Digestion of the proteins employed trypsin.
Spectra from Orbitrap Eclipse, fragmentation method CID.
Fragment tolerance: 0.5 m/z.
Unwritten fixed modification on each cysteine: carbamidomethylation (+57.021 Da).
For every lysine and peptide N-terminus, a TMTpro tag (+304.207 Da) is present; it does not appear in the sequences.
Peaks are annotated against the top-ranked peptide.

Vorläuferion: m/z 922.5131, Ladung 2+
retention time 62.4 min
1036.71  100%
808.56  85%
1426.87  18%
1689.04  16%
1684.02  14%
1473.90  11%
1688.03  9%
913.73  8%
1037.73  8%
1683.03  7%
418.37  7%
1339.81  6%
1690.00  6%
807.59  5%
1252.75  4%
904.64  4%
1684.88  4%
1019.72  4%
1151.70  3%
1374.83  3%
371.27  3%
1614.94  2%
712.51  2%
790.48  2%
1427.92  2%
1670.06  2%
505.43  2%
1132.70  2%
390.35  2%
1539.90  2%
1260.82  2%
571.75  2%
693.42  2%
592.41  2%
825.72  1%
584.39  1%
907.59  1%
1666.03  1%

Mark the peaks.
- 371.27: y3
- 584.39: y5
- 712.51: y6
- 1036.71: y9
- 1151.70: y10
- 1252.75: y11
- 1339.81: y12
- 1426.87: y13
- 418.37: b1
- 505.43: b2
- 592.41: b3
- 693.42: b4
- 808.56: b5
- 1132.70: b8
- 1260.82: b9
- 1374.83: b10
- 1473.90: b11
- 1670.06: b13
- 807.59: y7-H2O
- 790.48: b5-H2O
- 390.35: a1
- 913.73: prec-H2O^2+
- 1037.73: y9 isotope
- 1427.92: y13 isotope

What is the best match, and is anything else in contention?
LSSTDPNLQNVPVR
Est. probability: 0.99
Alternative assignments: none close

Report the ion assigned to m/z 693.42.
Assignment for m/z 693.42: b4, i.e. the first 4 residues (LSST), charge 1+.

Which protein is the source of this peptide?
DNA polymerase I (polA, A0A5P2D9A8), residues 650 to 663.